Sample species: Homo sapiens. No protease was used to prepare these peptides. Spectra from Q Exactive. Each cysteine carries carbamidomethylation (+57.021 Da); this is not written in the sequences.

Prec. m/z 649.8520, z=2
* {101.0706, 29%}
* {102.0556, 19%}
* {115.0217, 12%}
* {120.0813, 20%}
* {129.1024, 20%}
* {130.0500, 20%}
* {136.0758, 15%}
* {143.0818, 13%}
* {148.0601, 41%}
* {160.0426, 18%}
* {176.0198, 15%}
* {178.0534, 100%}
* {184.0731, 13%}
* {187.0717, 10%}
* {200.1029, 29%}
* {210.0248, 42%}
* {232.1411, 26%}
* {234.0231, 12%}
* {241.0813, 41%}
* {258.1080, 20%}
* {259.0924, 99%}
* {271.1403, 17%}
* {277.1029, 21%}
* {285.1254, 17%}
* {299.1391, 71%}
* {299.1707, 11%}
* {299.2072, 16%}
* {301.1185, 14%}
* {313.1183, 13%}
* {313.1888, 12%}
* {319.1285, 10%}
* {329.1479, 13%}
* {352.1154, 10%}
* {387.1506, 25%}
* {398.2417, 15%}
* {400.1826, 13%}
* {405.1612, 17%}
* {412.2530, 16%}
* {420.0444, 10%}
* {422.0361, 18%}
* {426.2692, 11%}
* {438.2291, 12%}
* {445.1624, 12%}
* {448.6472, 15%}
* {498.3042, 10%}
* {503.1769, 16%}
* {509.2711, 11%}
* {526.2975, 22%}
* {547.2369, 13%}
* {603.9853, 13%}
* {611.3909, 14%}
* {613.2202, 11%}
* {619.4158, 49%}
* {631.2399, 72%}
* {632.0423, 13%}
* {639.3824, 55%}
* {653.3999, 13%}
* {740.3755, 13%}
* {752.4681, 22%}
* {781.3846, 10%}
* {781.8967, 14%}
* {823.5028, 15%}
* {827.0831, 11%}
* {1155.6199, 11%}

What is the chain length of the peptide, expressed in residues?
Peptide length = 13 residues.

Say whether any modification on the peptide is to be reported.
None to report.

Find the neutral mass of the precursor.
1297.689 Da; that is (m/z − 1.00728) times 2.

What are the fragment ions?
imm Q 101.0706 | imm E 102.0556 | a2+ 129.1024 | y1-H2O+ 130.0500 | y1+ 148.0601 | y2-H2O+ 259.0924 | AAQ internal 271.1403 | y2+ 277.1029 | GGIA internal 299.1707 | IAQ internal 313.1888 | AQE internal 329.1479 | y3-H2O+ 387.1506 | b5+ 398.2417 | AAQE internal 400.1826 | y3+ 405.1612 | IAQI internal 426.2692 | a6+ 498.3042 | b6-NH3+ 509.2711 | b6+ 526.2975 | y5+ 547.2369 | a7+ 611.3909 | b7+ 639.3824 | b8+ 752.4681 | b9+ 823.5028

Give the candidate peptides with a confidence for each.
VGGIAQIIAAQEE, probability 0.99

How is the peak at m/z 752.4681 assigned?
Identity of m/z 752.4681: b8+ - the first 8 residues (VGGIAQII), charge 1+.

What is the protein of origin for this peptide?
Talin-1 (TLN1, Q9Y490), residues 2495 to 2507 (not unique: other genes encoding it, 1).

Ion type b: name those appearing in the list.
b5, b6, b7, b8 and b9.